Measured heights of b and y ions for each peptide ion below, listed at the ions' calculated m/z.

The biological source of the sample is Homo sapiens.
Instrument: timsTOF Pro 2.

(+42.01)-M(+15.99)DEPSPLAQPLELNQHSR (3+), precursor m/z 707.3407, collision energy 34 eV
264.138 189 y4++
305.080 519 b2
377.701 181 y6++
399.210 169 y3
434.123 280 b3
442.223 240 y7++
527.268 152 y4
547.291 409 y9++
611.320 108 y10++
618.208 111 b5
641.311 188 y5
646.839 159 y11++
715.260 125 b6
751.907 932 y13++
754.395 153 y6
795.423 439 y14++
828.344 12 b7
843.950 999 y15++
883.438 217 y7
899.382 177 b8
908.471 173 y16++
965.984 377 y17++
996.522 126 y8
1027.440 132 b9
1093.575 372 y9
1221.633 76 y10
1292.671 127 y11
1405.755 76 y12
1502.807 106 y13
1686.892 88 y15

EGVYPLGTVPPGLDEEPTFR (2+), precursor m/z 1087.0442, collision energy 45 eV
286.140 999 b3
520.288 856 y4
778.373 648 y6
817.409 999 b8
916.477 500 b9
1257.611 313 y11
1356.679 834 y12

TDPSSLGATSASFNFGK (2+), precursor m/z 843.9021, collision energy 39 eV
314.135 872 b3
401.167 838 b4
465.246 684 y4
488.199 412 b5
601.283 999 b6
658.304 531 b7
699.346 429 y6
729.341 808 b8
770.383 480 y7
830.389 565 b9
857.415 480 y8
917.421 238 b10
958.463 501 y9
988.458 501 b11
1029.500 242 y10
1075.490 349 b12
1086.521 931 y11
1199.605 501 y12
1222.559 153 b13
1470.722 123 y15

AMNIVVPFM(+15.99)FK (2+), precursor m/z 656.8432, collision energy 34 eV
317.128 508 b3
430.212 173 b4
529.280 439 b5
628.349 394 b6
685.338 259 y5
784.406 999 y6
883.475 864 y7

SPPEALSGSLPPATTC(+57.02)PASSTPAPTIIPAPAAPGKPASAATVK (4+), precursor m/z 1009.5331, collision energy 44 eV
482.225 999 b5
595.309 856 b6
717.409 335 y16++
744.425 646 y8
872.520 562 y9
929.543 814 y10
939.478 628 b10
1013.588 903 y22++
1026.594 365 y11
1064.112 867 y23++
1107.628 861 y24++

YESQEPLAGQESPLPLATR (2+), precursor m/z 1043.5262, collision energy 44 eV
347.204 400 y3
508.204 369 b4
557.341 999 y5
637.246 585 b5
767.477 454 y7
847.383 990 b7
854.509 441 y8
918.420 702 b8
975.442 135 b9
983.552 572 y9
1103.500 391 b10
1168.632 189 y11
1449.806 382 y14

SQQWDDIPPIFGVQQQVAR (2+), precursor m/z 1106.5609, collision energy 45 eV
530.236 795 b4
601.342 795 y5
645.263 844 b5
729.400 900 y6
760.290 732 b6
873.374 711 b7
885.490 809 y8
1032.558 886 y9
1180.563 865 b10
1242.695 999 y11
1339.748 514 y12

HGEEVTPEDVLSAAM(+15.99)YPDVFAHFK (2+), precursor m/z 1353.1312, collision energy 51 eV
552.241 866 b5
653.289 999 b6
960.494 491 y8
994.411 666 b9
1206.564 724 b11

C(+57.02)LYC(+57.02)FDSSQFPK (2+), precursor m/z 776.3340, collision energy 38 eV
244.166 999 y2
274.122 860 b2
391.234 475 y3
437.185 420 b3
519.293 552 y4
597.216 458 b4
606.325 302 y5
693.357 295 y6
744.284 267 b5
808.384 736 y7
859.311 343 b6
955.452 819 y8
1115.483 215 y9
1278.546 323 y10
1308.502 278 b10